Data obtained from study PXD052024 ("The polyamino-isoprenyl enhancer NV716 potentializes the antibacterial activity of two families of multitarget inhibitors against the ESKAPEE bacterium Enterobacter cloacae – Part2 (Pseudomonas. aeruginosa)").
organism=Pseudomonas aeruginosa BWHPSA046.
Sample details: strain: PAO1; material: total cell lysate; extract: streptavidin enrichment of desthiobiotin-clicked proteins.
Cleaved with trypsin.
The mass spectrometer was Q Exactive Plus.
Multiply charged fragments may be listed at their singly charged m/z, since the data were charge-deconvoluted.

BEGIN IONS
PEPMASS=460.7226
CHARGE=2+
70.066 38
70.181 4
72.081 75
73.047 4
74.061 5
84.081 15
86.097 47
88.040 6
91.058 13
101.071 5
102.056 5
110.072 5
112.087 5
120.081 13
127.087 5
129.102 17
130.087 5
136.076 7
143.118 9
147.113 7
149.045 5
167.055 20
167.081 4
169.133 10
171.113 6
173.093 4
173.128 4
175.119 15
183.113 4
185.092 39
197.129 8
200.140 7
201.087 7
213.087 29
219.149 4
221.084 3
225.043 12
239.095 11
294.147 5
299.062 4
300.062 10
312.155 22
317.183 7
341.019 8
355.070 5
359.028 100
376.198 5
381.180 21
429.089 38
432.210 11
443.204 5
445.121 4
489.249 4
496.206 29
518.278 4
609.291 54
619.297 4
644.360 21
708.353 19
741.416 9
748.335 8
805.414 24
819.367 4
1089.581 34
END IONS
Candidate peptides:
1. DPVIDSM(+15.99)K (confidence 99%)
PTMs: oxidation on M7; Calculated monoisotopic mass: 919.4321 Da; Precursor error: -1.6 ppm; Explained intensity: 55%; Cleavages seen: 7 of 7; Protein: Chaperone protein HtpG (htpG, Q9I3C5); Species: Pseudomonas aeruginosa; Precursor neutral mass: 919.431 Da; Order not fixed by the main ion series: none
Identified fragments: 72.081 Imm-V, 609.291 y5, 86.097 Imm-L/I, 185.092 a2, 70.066 Imm-P, 496.206 y4, 213.087 b2, 805.414 y7, 312.155 b3, 381.180 y3, 644.360 y6-CH4SO, 708.353 y6, 129.102 y1-H2O, 84.081 Imm-K-NH3, 432.210 y4-CH4SO, 169.133 int PV-CO, 741.416 y7-CH4SO, 197.129 int PV, 317.183 y3-CH4SO, 147.113 y1, 88.040 a1, 294.147 y2, 130.087 y1-NH3